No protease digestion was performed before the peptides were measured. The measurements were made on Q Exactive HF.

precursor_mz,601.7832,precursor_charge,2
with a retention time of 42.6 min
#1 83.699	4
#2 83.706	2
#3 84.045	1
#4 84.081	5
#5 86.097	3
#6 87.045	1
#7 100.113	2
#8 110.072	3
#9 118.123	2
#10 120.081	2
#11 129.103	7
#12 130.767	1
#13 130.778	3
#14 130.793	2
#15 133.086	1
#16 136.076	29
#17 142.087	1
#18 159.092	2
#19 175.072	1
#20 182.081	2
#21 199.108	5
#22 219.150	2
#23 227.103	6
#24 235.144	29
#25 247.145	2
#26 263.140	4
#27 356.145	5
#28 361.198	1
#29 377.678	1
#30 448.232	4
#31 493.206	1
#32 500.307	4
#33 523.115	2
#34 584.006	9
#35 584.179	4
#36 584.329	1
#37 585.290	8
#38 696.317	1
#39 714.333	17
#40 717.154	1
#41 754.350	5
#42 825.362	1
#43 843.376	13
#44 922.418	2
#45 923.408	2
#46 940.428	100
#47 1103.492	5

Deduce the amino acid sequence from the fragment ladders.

Precursor: m/z 601.7832; charge: 2+; neutral mass: 1201.552 Da.

y-ion series, C-terminus onward, starting at 19.018 (water plus a proton):
y2 361.198: +342.180 = perhaps R + W (order unknown)
y3 448.232: +87.034 = S
y4 585.290: +137.058 = H
y5 714.333: +129.043 = E
y6 843.376: +129.043 = E
y7 940.428: +97.052 = P
y8 1103.492: +163.064 = Y
From the end of the y ladder to the whole peptide (MH+): 99.07 = V

Reading, N- to C-terminus: VYPEEHS{342.180} (unresolved stretches are given as masses).

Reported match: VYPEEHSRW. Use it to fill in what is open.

342.180 = RW (calculated 342.180)
The whole peptide comes to 1201.552 Da, against 1201.552 measured.

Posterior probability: 99%
Peak annotations:
y7 940.43
a2 235.14
imm Y 136.08
y5 714.33
y6 843.38
y4 585.29
PE internal 227.10
y8 1103.49
PE-CO internal 199.11
PEE internal 356.15
b2 263.14
y3 448.23
imm H 110.07
y7-H2O 922.42
y7-NH3 923.41
imm W 159.09
y2 361.20
imm E-H2O 84.05
PEEH internal 493.21
y6-H2O 825.36
y5-H2O 696.32